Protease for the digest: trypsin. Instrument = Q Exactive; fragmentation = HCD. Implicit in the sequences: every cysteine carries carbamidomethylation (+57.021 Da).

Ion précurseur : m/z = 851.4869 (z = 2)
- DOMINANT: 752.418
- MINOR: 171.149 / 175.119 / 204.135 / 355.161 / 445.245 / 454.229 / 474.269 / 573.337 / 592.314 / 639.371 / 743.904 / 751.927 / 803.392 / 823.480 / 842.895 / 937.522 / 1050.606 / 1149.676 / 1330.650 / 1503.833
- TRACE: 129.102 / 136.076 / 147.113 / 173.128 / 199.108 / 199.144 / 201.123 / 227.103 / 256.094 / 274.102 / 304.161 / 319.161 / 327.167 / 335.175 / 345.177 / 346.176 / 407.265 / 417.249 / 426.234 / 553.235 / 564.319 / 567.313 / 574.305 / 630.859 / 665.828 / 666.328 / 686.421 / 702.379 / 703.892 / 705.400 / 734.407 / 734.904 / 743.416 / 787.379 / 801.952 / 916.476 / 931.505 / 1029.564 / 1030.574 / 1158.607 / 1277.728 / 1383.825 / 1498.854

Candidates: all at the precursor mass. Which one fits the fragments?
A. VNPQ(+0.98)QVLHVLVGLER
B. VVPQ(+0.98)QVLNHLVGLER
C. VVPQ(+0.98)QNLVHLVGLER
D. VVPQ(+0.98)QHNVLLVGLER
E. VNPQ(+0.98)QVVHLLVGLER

The answer is B. Matching the b and y ions to the spectrum gives 7 for A, 17 for B, 15 for C, 14 for D and 7 for E.

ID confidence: very strong
Marked peaks: {"y1": 175.119, "y2": 304.161, "y3": 417.249, "y4": 474.269, "y5": 573.337, "y6": 686.421, "y7": 823.480, "y8": 937.522, "y9": 1050.606, "y10": 1149.676, "y11": 1277.728, "y11++": 639.371, "y12++": 703.892, "y13": 1503.833, "y13++": 752.418, "y14++": 801.952, "b2": 199.144, "y11-NH3++": 630.859, "y13-H2O++": 743.416, "y13-NH3++": 743.904, "a2": 171.149, "internal-PQ(+0.98)-CO": 199.108, "internal-PQ(+0.98)": 227.103, "internal-PQ(+0.98)Q": 355.161, "internal-VPQ(+0.98)Q": 454.229, "internal-PQ(+0.98)QVL": 567.313}